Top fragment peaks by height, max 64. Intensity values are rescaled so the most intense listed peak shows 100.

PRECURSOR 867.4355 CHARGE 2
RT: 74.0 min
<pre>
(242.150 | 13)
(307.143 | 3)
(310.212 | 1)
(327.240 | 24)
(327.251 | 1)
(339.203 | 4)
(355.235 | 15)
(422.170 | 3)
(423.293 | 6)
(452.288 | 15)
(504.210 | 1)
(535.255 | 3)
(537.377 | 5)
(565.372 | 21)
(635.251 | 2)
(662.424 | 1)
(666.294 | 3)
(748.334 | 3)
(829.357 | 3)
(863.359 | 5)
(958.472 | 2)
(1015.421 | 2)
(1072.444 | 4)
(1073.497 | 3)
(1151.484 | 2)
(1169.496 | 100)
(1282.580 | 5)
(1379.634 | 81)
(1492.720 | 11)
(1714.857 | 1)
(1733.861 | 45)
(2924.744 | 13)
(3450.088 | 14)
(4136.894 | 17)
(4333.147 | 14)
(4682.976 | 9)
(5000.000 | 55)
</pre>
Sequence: LGAIPIPGGEYMLDC(+57.02)K
Confidence: secure
Lower-ranked matches: none
Chemical formula: C77H124N18O23S2
Calculated mass: 1732.8528 Da
Intensity explained: 72%
Bond coverage: 11 of 15
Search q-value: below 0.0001
Neutral mass: 1732.856 Da
Order not shown by the fragments: L1-A3, G9-E10, C15-K16
Ions assigned:
b3: 242.150
y2: 307.143
a4: 327.240
int GAIP: 339.203
b4: 355.235
y3: 422.170
b5: 452.288
int PGGEY: 504.210
y4: 535.255
a6: 537.377
b6: 565.372
int PGGEYM: 635.251
b7: 662.424
y5: 666.294
y6: 829.357
y8: 1015.421
y9: 1072.444
y10-H2O: 1151.484
y10: 1169.496
y11: 1282.580
y12: 1379.634
y13: 1492.720
precursor: 1733.861

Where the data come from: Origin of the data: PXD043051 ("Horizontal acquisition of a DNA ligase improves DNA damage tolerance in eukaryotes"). The sample under study is from Adineta vaga. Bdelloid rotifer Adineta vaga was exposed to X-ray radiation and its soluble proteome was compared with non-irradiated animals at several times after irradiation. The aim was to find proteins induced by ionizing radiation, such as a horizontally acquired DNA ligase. Experimental condition: material: whole animal soluble protein extract. Digestion: trypsin. These spectra were measured on timsTOF Pro.